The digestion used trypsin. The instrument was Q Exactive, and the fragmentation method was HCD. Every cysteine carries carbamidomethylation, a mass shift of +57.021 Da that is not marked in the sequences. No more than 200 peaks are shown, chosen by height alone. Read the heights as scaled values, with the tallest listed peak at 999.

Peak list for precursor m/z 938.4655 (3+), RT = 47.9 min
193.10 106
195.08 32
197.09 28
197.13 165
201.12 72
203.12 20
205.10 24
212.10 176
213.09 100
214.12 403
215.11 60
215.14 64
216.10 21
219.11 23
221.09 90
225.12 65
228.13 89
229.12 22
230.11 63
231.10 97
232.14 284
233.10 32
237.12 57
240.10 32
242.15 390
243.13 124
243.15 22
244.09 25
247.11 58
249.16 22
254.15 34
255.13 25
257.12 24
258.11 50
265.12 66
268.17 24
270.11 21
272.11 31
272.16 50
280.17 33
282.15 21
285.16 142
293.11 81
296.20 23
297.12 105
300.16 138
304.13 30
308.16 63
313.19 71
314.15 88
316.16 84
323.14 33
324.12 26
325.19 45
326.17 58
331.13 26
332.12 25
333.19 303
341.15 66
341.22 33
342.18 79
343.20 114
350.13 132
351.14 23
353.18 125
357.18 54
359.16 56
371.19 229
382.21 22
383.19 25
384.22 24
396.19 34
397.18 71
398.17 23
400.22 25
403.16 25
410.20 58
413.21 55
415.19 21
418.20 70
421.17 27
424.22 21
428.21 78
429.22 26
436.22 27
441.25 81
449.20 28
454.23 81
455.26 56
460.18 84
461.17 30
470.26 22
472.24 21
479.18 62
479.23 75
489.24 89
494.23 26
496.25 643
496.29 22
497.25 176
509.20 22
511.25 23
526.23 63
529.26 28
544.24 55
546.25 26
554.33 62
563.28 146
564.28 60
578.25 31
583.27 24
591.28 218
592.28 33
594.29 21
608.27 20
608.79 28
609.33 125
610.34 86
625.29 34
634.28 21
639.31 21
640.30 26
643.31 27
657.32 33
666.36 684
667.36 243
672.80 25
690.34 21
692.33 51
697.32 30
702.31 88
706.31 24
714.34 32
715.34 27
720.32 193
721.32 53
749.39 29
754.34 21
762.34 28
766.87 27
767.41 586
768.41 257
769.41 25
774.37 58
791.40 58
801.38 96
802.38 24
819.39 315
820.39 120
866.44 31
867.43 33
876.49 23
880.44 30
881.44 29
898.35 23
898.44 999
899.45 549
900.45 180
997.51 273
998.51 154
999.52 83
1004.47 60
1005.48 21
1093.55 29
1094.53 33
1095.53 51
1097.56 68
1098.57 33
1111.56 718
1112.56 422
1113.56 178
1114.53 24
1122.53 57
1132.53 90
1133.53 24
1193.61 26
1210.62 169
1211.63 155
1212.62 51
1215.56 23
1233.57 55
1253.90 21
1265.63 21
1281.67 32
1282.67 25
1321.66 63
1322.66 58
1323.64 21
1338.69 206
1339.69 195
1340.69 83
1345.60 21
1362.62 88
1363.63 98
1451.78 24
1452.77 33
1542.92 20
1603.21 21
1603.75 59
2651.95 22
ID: AGLEGYEVGQQTELGAVNVMTGIYTGR, probability 99%
Modifications: none
Elemental formula: C121H193N33O42S
Theoretical neutral mass: 2812.3702 Da
Observed mass: 2812.375 Da
Stretches of unproven order: A1-L3, G9-Q10, G26-R27
Identified fragments:
898.44	y8
1111.56	y10
666.36	y6
496.25	y4
767.41	y7
899.45	y8 M+1
1112.56	y10 M+1
214.12	int(VN)
242.15	b3
819.39	b8
333.19	y3
232.14	y2
997.51	y9
768.41	y7 M+1
667.36	y6 M+1
371.19	b4
591.28	b6
1338.69	y13
1339.69	y13 M+1
720.32	b7
900.45	y8 M+2
1113.56	y10 M+2
212.10	int(QT-H2O)
497.25	y4 M+1
1210.62	y11
1211.63	y11 M+1
998.51	y9 M+1
563.28	a6
285.16	int(VGQ)
300.16	int(GLE)
350.13	int(EGY)
609.33	y5
353.18	b4-H2O
243.13	int(LE)
820.39	b8 M+1
343.20	a4
193.10	int(GY-CO)
213.09	int(TE-H2O)
1363.63	b13 M+1
231.10	int(TE)
801.38	b8-H2O
221.09	int(GY)
1132.53	b11
228.13	int(GAV)
314.15	int(GQQ)
702.31	b7-H2O
1362.62	b13
610.34	y5 M+1
316.16	y3-NH3
1340.69	y13 M+2
999.52	y9 M+2
293.11	int(YE)
342.18	int(GAVN)
428.21	b5
479.23	y4-NH3
201.12	int(EV-CO)
313.19	int(VNV)
265.12	int(YT)
341.15	int(QTE-H2O)
225.12	int(LE-H2O)
215.14	int(LE-CO)
1321.66	y13-NH3
230.11	int(QT)
479.18	int(EGYE)
1004.47	b10
215.11	y2-NH3
564.28	a6 M+1
1603.75	b16
791.40	a8
1322.66	y13-NH3 M+1
247.11	int(YT-H2O)
410.20	b5-H2O
237.12	int(YT-CO)
359.16	int(QTE)
413.21	int(VGQQ)
1233.57	b12
357.18	int(GLEG)
721.32	b7 M+1
692.33	a7
272.16	int(TGI)
254.15	int(TGI-H2O)
1094.53	y10-NH3
341.22	int(LGAV)
592.28	b6 M+1
1281.67	y12
233.10	int(MT)
880.44	y8-H2O
881.44	y8-H2O M+1
1093.55	y10-H2O
749.39	y7-H2O
449.20	int(GYEV)
429.22	b5 M+1
400.22	a5
1282.67	y12 M+1
769.41	y7 M+2
332.12	int(EGY-H2O)
802.38	b8-H2O M+1
384.22	int(AVNV)
205.10	int(MT-CO)
1451.78	y14
1133.53	b11 M+1
257.12	int(QQ)
1215.56	b12-H2O
351.14	int(EGY) M+1
243.15	b3 M+1
229.12	int(EV)
1005.48	b10 M+1
472.24	int(QTEL)
415.19	int(GQQT)
282.15	int(GLE-H2O)